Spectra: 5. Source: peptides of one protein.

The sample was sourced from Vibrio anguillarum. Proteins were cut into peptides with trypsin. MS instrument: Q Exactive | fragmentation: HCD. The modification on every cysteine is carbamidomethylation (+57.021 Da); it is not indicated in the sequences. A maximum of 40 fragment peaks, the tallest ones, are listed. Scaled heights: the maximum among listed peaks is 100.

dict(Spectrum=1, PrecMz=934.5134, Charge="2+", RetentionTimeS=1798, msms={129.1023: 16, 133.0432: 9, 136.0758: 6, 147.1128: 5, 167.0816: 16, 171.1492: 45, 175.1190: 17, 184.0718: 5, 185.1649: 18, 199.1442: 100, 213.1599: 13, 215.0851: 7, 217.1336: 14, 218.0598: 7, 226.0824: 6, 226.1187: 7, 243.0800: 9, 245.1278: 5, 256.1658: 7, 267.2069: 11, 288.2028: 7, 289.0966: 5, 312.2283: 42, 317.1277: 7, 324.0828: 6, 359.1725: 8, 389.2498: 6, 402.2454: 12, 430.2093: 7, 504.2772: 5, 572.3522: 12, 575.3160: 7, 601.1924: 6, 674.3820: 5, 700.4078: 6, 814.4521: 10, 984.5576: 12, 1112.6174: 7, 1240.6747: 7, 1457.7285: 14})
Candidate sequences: {"VVIVGCGAQGLNQGLNLR": "99%"}
Peaks accounted for: 133.0432 (imm C(cam)), 171.1492 (a2), 175.1190 (y1), 185.1649 (internal-VI-CO), 199.1442 (b2), 213.1599 (internal-VI), 218.0598 (internal-GC), 288.2028 (y2), 289.0966 (internal-CGA), 312.2283 (b3), 317.1277 (internal-VGC), 402.2454 (y3), 430.2093 (internal-IVGC), 572.3522 (y5), 700.4078 (y6), 814.4521 (y7), 984.5576 (y9), 1112.6174 (y10), 1240.6747 (y12), 1457.7285 (y14)

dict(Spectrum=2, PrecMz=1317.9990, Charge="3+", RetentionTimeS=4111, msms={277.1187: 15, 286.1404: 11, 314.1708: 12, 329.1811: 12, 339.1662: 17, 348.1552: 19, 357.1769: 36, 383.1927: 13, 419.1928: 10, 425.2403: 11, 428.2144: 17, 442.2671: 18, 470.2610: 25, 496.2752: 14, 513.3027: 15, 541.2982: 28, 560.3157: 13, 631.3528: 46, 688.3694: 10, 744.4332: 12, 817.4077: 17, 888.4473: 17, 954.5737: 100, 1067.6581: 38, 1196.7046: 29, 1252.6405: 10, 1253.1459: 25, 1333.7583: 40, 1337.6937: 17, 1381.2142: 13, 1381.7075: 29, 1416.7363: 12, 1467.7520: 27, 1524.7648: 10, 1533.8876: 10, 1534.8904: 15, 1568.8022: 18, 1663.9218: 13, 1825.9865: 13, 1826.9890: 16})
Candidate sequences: {"AGVELAFEAMTASGIVEESAYYESLHELPLIANTVAR": "99%"}
Peaks accounted for: 277.1187 (internal-FE), 286.1404 (internal-GVE), 314.1708 (internal-ELA), 329.1811 (a4), 339.1662 (b4-H2O), 348.1552 (internal-AFE), 357.1769 (b4), 419.1928 (internal-AFEA), 442.2671 (a5), 470.2610 (b5), 513.3027 (a6), 541.2982 (b6), 560.3157 (y5), 631.3528 (y6), 688.3694 (b7), 744.4332 (y7), 817.4077 (b8), 888.4473 (b9), 954.5737 (y9), 1067.6581 (y10), 1196.7046 (y11), 1252.6405 (y22²⁺), 1253.1459 (y22²⁺ isotope), 1333.7583 (y12), 1337.6937 (y24²⁺), 1381.2142 (y25²⁺), 1381.7075 (y25²⁺ isotope), 1416.7363 (y26²⁺), 1533.8876 (y14), 1534.8904 (y14 isotope), 1825.9865 (y16), 1826.9890 (y16 isotope)

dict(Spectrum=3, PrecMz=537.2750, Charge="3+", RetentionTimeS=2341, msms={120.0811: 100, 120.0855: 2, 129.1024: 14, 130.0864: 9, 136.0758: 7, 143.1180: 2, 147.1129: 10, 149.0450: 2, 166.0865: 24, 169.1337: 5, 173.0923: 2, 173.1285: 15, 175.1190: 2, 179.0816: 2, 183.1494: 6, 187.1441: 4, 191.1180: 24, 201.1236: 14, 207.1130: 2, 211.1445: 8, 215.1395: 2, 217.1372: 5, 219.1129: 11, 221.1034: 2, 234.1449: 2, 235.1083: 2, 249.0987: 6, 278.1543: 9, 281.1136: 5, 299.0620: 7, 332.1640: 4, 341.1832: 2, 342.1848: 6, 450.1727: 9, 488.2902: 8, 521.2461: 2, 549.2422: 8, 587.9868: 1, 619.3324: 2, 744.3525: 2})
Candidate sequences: {"[-17.0265]-QHSNVVETIMPLMK": "99%"}
Peaks accounted for: 129.1024 (y1-H2O), 130.0864 (y1-NH3), 147.1129 (y1), 221.1034 (a2), 249.0987 (b2), 278.1543 (y2), 450.1727 (b4), 488.2902 (y4), 521.2461 (a5), 549.2422 (b5), 619.3324 (y5)

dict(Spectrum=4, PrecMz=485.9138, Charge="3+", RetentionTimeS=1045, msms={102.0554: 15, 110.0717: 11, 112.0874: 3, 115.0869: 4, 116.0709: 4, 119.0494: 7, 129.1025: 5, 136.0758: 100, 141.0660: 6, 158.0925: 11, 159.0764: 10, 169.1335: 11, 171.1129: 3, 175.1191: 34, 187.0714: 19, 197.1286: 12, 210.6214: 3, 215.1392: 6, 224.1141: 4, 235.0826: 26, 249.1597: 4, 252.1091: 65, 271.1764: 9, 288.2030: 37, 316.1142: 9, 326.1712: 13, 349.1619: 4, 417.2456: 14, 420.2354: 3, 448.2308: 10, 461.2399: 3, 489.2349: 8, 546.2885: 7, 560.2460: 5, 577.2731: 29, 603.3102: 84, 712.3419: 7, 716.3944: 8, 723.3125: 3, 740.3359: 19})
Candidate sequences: {"NHPVEYIGEELR": "99%"}
Peaks accounted for: 102.0554 (imm E), 110.0717 (imm H), 112.0874 (imm R-NH3), 136.0758 (imm Y), 158.0925 (y1-NH3), 159.0764 (internal-GE-CO), 169.1335 (internal-PV-CO), 171.1129 (internal-IG), 175.1191 (y1), 187.0714 (internal-GE), 197.1286 (internal-PV), 224.1141 (a2), 235.0826 (b2-NH3), 252.1091 (b2), 271.1764 (y2-NH3), 288.2030 (y2), 316.1142 (internal-GEE), 326.1712 (internal-PVE), 349.1619 (b3), 417.2456 (y3), 420.2354 (a4), 448.2308 (b4), 489.2349 (internal-PVEY), 546.2885 (y4), 560.2460 (b5-NH3), 577.2731 (b5), 603.3102 (y5), 712.3419 (a6), 716.3944 (y6), 723.3125 (b6-NH3), 740.3359 (b6)

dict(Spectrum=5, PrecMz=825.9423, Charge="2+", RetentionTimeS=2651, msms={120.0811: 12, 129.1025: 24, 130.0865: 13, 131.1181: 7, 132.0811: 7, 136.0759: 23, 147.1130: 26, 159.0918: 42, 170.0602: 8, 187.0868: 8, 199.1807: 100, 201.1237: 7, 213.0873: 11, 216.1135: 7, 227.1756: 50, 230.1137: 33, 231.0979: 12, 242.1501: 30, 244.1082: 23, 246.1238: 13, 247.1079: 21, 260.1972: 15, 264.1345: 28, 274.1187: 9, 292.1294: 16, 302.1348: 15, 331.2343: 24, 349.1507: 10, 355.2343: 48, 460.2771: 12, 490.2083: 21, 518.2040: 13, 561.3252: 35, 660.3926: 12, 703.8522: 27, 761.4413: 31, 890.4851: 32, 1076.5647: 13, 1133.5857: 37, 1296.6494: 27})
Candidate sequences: {"LLQYGWETVTEALK": "99%"}
Peaks accounted for: 129.1025 (y1-H2O), 130.0865 (y1-NH3), 136.0759 (imm Y), 147.1130 (y1), 159.0918 (imm W), 199.1807 (a2), 201.1237 (internal-TV), 213.0873 (internal-ET-H2O), 216.1135 (internal-GW-CO), 227.1756 (b2), 231.0979 (internal-ET), 242.1501 (internal-LQ), 244.1082 (internal-GW), 260.1972 (y2), 264.1345 (internal-QY-CO), 292.1294 (internal-QY), 302.1348 (internal-TEA), 331.2343 (y3), 349.1507 (internal-QYG), 355.2343 (b3), 460.2771 (y4), 561.3252 (y5), 660.3926 (y6), 703.8522 (y12-H2O²⁺), 761.4413 (y7), 890.4851 (y8), 1076.5647 (y9), 1133.5857 (y10), 1296.6494 (y11)

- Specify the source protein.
  Ketol-acid reductoisomerase (NADP(+)) (ilvC, A0ABR9Z3U1).

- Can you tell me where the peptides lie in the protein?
  VVIVGCGAQGLNQGLNLR (40-57), QHSNVVETIMPLMK (110-123), LLQYGWETVTEALK (253-266), AGVELAFEAMTASGIVEESAYYESLHELPLIANTVAR (367-403), NHPVEYIGEELR (470-481).

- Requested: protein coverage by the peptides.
  They cover 19% of the protein, 95 of its 494 residues.